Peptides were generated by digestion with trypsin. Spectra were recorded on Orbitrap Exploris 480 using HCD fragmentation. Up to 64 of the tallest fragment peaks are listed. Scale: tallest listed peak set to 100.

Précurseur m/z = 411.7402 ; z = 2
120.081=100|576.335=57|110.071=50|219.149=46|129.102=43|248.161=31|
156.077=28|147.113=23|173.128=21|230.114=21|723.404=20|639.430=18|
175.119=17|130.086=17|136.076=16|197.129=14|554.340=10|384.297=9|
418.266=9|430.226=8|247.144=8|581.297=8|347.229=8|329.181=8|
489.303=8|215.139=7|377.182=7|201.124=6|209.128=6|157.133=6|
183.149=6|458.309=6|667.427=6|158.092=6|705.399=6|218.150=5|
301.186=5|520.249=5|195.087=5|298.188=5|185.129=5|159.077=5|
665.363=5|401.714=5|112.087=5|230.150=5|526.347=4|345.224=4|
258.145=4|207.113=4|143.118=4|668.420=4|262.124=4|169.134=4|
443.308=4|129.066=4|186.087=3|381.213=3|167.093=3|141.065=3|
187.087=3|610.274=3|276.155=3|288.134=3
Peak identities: y1 at 147.11, y2 at 248.16, y3 at 347.23, y4 at 418.27, y5 at 489.30, y6 at 576.34, y7 at 723.40, b2 at 247.14, y1-H2O at 129.10, y1-NH3 at 130.09, y2-H2O at 230.15, y4-NH3 2+ at 201.12, y7-H2O at 705.40, a2 at 219.15, internal SA-H2O at 141.07, internal SA at 159.08, internal SAA at 230.11, internal SAAV at 329.18, internal FSAA at 377.18, immonium F at 120.08
Peptide call: VFSAAVTK [99%]
Chemical formula: C38H63N9O11 | Calculated monoisotopic mass: 821.4647 Da | Error: +1.4 ppm | Intensity explained: 55% | Bonds covered: 7 of 7 | Measured neutral mass: 821.466 Da | Residues whose order the peaks leave open: none